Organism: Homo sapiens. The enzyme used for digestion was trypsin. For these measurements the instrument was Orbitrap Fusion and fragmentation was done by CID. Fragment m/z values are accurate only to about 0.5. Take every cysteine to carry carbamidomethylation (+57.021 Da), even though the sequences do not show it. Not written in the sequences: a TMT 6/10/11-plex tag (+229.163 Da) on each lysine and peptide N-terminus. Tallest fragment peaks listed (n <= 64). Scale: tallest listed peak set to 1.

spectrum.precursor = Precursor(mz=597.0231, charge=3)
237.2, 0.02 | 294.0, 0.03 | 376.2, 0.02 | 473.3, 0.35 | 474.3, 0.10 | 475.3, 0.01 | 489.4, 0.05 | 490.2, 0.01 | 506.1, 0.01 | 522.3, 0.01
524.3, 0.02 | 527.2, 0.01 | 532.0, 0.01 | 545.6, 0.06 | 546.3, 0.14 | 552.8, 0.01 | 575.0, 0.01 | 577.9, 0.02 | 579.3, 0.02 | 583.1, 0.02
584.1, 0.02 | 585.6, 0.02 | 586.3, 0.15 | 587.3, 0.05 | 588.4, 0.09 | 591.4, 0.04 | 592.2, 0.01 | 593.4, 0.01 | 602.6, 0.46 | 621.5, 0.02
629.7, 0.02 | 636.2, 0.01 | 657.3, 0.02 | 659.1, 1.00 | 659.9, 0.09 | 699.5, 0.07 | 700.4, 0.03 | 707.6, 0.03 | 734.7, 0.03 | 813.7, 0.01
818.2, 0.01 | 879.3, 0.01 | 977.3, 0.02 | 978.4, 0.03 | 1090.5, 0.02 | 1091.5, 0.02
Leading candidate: GDDITM[+15.9949]VLILPK, high, 90%
Calculated monoisotopic mass: 1788.0473 Da | Precursor mass error: +0.1 ppm | Share of listed intensity explained: 76% | Neutral mass: 1788.047 Da
Fragment matches: 294.0 is y3++ | 473.3 is y2 | 474.3 is y2 isotope | 546.3 is b8++ | 586.3 is y3 | 587.3 is y3 isotope | 591.4 is p-H2O+++ | 602.6 is b9++ | 659.1 is b10++ | 699.5 is y4 | 700.4 is y4 isotope | 707.6 is b11++